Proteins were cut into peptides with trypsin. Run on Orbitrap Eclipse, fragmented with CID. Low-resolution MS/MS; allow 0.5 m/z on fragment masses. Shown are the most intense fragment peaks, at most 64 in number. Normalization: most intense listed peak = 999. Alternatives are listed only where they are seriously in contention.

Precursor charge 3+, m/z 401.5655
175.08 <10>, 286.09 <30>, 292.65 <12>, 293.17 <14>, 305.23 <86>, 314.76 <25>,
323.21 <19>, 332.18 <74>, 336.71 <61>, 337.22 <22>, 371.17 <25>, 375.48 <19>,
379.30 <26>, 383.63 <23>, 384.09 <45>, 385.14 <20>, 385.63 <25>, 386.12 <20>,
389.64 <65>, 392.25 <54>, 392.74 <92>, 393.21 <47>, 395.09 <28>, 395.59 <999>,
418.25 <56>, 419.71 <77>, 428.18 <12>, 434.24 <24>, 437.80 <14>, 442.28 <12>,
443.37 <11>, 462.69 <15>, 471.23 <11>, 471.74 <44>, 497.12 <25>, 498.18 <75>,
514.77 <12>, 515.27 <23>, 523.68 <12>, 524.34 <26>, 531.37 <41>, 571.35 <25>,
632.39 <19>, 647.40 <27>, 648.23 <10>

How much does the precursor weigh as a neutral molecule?
It comes to 1201.675 Da, via (m/z − 1.00728) × 3.

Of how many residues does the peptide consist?
8 residues.

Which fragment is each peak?
precursor-H2O+++ (395.59) | b(4)++ (392.74) | y(4) (418.25) | y(5) (531.37) | b(2) (571.35) | b(1) (434.24)

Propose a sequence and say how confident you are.
[TMTpro]-EHTLATAR - strong, 95%

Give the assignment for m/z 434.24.
The peak at m/z 434.24 belongs to b(1), i.e. the first residue (E), charge 1+.

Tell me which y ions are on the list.
y4 and y5.

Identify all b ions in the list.
b1, b2 and b4.

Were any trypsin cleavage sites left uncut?
Count: 0.